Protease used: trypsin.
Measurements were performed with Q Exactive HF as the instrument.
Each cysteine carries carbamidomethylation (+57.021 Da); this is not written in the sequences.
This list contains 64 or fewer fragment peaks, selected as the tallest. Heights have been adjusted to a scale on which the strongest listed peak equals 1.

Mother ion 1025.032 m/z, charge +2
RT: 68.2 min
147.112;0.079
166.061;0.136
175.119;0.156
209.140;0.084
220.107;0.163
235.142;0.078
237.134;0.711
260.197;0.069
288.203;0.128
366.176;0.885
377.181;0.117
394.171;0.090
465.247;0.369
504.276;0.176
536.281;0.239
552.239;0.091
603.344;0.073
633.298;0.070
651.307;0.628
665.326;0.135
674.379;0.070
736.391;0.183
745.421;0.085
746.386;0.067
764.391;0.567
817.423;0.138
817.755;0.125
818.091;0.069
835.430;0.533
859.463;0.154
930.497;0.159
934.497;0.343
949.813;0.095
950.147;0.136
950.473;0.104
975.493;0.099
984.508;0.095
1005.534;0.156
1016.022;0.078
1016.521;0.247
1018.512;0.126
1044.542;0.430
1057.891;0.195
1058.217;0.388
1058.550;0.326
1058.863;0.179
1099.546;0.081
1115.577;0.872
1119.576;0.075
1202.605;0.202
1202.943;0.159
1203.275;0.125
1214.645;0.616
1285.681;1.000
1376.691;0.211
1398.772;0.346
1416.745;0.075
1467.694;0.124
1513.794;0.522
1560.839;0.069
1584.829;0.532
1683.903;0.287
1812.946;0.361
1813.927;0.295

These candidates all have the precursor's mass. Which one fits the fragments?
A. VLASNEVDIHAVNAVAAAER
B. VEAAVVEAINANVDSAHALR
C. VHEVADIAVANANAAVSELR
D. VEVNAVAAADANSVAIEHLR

C

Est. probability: 90%
Fragment matches: y1 (175.119) | y2 (288.203) | y4 (504.276) | y5 (603.344) | y6 (674.379) | y7 (745.421) | y8 (859.463) | y9 (930.497) | y10 (1044.542) | y11 (1115.577) | y12 (1214.645) | y13 (1285.681) | y14 (1398.772) | y15 (1513.794) | y16 (1584.829) | y17 (1683.903) | y18 (1812.946) | b2 (237.134) | b3 (366.176) | b4 (465.247) | b5 (536.281) | b6 (651.307) | b7 (764.391) | b8 (835.430) | b9 (934.497) | b10 (1005.534) | b11 (1119.576) | b6-H2O (633.298) | b7-H2O (746.386) | b8-H2O (817.423) | a2 (209.140) | a7 (736.391) | p-H2O++ (1016.022) | p-NH3++ (1016.521)